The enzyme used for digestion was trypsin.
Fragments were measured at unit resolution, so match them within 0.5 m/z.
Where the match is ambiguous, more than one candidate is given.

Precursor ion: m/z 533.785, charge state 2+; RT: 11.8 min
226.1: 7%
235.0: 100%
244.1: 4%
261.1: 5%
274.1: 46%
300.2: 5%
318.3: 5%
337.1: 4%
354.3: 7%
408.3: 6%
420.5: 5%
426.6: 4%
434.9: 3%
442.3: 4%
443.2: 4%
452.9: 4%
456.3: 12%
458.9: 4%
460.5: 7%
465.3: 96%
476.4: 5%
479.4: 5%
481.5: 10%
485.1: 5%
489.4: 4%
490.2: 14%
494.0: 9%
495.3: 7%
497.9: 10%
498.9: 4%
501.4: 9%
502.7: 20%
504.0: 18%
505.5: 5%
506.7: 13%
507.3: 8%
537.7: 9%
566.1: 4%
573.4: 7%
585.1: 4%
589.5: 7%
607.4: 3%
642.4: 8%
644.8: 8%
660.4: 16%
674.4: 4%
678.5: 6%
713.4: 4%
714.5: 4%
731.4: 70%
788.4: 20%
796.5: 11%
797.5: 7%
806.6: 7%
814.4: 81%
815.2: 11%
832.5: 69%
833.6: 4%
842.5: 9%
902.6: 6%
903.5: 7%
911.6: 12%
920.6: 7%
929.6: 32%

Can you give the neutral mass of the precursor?
The calculation (m/z − 1.00728) × 2 returns 1065.555 Da.

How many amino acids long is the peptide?
The peptide is 10 residues long.

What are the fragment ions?
235.0 b_2; 244.1 y_2-NH3; 261.1 y_2; 318.3 b_3-H2O; 442.3 y_4-H2O; 443.2 y_4-NH3; 456.3 y_9-H2O 2+; 465.3 y_9 2+; 476.4 b_5-H2O; 573.4 y_5; 607.4 b_6; 660.4 b_7-H2O; 674.4 y_6; 678.5 b_7; 713.4 y_7-H2O; 714.5 y_7-NH3; 731.4 y_7; 788.4 b_8-H2O; 806.6 b_8; 832.5 y_8; 833.6 y_8 isotope; 902.6 b_9-H2O; 903.5 b_9-NH3; 911.6 y_9-H2O; 920.6 b_9; 929.6 y_9

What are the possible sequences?
HPTGTIAQNK
Reliability: 99%